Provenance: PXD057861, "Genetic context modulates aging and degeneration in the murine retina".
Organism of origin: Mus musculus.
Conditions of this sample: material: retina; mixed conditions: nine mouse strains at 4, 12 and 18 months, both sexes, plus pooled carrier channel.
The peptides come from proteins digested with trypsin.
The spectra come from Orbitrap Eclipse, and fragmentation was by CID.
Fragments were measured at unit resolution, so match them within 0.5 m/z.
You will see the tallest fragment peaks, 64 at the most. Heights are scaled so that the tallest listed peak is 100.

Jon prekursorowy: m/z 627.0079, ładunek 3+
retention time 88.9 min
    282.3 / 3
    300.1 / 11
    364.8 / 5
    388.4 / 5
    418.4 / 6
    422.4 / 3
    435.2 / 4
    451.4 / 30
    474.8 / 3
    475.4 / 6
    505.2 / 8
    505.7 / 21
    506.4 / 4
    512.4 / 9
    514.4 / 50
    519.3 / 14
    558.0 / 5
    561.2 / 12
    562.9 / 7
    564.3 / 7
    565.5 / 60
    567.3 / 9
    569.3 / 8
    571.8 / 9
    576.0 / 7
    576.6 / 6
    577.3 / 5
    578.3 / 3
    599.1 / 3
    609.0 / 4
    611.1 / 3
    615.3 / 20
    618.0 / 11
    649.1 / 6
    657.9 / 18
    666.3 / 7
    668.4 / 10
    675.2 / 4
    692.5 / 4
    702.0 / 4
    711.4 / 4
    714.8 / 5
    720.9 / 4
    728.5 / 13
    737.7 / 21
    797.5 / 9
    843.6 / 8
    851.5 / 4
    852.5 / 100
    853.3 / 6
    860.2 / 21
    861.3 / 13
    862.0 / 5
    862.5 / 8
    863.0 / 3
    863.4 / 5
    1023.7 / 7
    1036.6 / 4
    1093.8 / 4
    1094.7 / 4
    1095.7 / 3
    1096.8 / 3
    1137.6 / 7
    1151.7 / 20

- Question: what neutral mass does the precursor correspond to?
  From (m/z − 1.00728) × 3 we get 1878.002 Da.

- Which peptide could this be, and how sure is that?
  [+304.2071]-LTFADPSDYNK[+304.2071] (0.99)

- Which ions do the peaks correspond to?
  451.4 [y1] | 565.5 [y2] | 728.5 [y3] | 843.6 [y4] | 514.4 [y6++] | 571.8 [y7++] | 418.4 [b1] | 737.7 [b4] | 852.5 [b5] | 475.4 [b6++] | 1036.6 [b7] | 1151.7 [b8] | 576.6 [b8++] | 657.9 [b9++]

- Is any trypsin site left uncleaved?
  Count: 0.

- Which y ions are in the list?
  y1, y2, y3, y4, y6 and y7.

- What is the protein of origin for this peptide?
  Aconitate hydratase, mitochondrial (Aco2, Q99KI0), residues 707 to 717.

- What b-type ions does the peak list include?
  b1, b4, b5, b6, b7, b8 and b9.